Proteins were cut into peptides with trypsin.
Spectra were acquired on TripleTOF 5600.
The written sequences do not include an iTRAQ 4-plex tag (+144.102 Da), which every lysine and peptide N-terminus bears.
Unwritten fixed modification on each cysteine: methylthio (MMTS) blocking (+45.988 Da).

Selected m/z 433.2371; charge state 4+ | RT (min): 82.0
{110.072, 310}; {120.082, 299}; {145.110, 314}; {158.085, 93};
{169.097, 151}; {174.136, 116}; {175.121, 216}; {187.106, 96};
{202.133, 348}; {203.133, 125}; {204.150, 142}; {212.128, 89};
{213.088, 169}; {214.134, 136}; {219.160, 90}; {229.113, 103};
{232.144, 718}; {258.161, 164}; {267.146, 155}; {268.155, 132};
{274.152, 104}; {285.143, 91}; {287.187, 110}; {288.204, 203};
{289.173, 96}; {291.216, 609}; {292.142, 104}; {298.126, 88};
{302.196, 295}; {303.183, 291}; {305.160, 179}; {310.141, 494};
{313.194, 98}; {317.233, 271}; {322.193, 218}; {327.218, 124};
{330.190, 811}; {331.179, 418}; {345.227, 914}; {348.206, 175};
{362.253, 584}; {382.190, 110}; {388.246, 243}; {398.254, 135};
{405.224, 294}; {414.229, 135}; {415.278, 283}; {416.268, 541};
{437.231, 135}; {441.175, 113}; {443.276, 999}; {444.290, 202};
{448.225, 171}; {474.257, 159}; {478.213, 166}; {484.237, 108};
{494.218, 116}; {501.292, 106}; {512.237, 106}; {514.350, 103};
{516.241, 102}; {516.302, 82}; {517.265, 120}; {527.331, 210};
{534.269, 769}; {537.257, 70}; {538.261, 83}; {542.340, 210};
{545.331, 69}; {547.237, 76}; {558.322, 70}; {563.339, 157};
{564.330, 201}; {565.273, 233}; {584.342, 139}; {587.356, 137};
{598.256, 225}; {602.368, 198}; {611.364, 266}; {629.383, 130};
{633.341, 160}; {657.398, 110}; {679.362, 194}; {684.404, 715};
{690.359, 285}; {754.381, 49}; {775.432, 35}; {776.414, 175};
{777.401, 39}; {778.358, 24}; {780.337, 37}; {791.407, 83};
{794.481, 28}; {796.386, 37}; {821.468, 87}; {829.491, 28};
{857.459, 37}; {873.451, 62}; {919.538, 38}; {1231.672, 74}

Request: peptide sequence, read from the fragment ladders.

The precursor at m/z 433.2371, charge 4+, has a neutral mass of 1728.919 Da.

Here is the y series, read from the C-terminus and starting from water plus a proton (19.018):
y1 291.216: +272.198 = K(+144.10)
y2 362.253: +71.037 = A
y4 564.330: +202.077 = tentatively A + M, or D + S, or T + T, order unknown
y5 679.362: +115.032 = D
y6 776.414: +97.052 = P
y7 873.451: +97.037 = P
Delta (MH+ - last y): 856.48 = a stretch of undetermined residues

The b series is read from the N-terminus and starts from a proton (1.007):
b1 202.133: +201.126 = G with the terminal +144.10
b2 330.190: +128.057 = Q
b3 443.276: +113.086 = L/I
b4 542.340: +99.064 = V
b5 629.383: +87.043 = S
b7 857.459: +228.076 = tentatively M + P, or N + N, order unknown

What the steps support is GQLVS(228.076 Da)PPD(202.077 Da)AK; they leave the rest open. Read L as L or I.

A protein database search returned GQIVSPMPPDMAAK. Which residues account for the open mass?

228.076 Da is PM, whose residues add up to 228.093.
202.077 Da is MA, whose residues add up to 202.078.
Total: 1728.915 Da calculated, 1728.919 Da from the precursor.

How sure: 0.99
Interpreted peaks: 145.11 (tag ion) | 174.14 (a1) | 202.13 (b1) | 274.15 (y4-NH3²⁺) | 291.22 (y1) | 302.20 (a2) | 310.14 (internal-PPD) | 330.19 (b2) | 331.18 (y5-H2O²⁺) | 345.23 (y2-NH3) | 362.25 (y2) | 415.28 (a3) | 416.27 (y3-NH3) | 437.23 (y7²⁺) | 443.28 (b3) | 514.35 (a4) | 542.34 (b4) | 564.33 (y4) | 611.36 (b5-H2O) | 629.38 (b5) | 679.36 (y5) | 776.41 (y6) | 857.46 (b7) | 873.45 (y7)